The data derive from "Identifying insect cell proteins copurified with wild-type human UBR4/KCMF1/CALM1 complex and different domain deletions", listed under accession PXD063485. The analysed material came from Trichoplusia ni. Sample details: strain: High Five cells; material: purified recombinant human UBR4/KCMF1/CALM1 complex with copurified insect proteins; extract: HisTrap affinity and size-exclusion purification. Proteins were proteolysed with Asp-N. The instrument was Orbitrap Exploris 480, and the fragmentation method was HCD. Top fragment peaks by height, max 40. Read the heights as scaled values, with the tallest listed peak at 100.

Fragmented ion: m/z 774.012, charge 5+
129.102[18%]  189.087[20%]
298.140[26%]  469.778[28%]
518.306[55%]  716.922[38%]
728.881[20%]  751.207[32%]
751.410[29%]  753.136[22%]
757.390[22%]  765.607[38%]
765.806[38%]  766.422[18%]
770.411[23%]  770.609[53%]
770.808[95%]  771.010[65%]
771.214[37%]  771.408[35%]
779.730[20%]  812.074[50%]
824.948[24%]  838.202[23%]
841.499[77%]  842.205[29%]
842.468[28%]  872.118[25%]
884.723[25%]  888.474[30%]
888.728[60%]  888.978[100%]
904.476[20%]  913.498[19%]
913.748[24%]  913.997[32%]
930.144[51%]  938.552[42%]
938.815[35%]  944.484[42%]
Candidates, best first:
1. DTVWAPRGSFLYNSIANRRNDKAPTPPPKKRNAQ	low, 60%
Precursor neutral mass: 3865.024 Da
Fragment ions:
129.102[18%][?]  189.087[20%][a2]
298.140[26%][b3-H2O]  469.778[28%][y8^2]
518.306[55%][y9^2]  716.922[38%][y13^2]
728.881[20%][?]  751.207[32%][?]
751.410[29%][?]  753.136[22%][?]
757.390[22%][?]  765.607[38%][?]
765.806[38%][?]  766.422[18%][?]
770.411[23%][precursor-H2O^5]  770.609[53%][precursor-NH3^5]
770.808[95%][precursor-NH3^5 13C]  771.010[65%][precursor-NH3^5 13C2]
771.214[37%][precursor-NH3^5 13C3]  771.408[35%][?]
779.730[20%][?]  812.074[50%][b21^3]
824.948[24%][?]  838.202[23%][?]
841.499[77%][y7]  842.205[29%][?]
842.468[28%][?]  872.118[25%][?]
884.723[25%][?]  888.474[30%][?]
888.728[60%][?]  888.978[100%][?]
904.476[20%][?]  913.498[19%][?]
913.748[24%][?]  913.997[32%][?]
930.144[51%][?]  938.552[42%][y8]
938.815[35%][?]  944.484[42%][b25^3]